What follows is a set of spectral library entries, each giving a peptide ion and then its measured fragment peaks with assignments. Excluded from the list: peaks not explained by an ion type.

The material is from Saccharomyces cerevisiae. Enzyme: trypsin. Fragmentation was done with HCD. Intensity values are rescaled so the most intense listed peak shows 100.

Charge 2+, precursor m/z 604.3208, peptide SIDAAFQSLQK
101.07,19 [imm(Q)]
101.11,6 [imm(K)]
120.08,19 [imm(F)]
129.10,51 [y1-H2O]
130.09,7 [y1-NH3]
147.11,12 [y1]
173.13,100 [a2]
201.12,21 [b2]
258.11,6 [int(DAA)]
258.15,8 [y2-NH3]
275.17,8 [y2]
316.15,12 [b3]
585.34,5 [y5-H2O]
750.42,16 [y6]
821.46,7 [y7]
892.49,8 [y8]
1007.53,19 [y9]
Certainty: 99%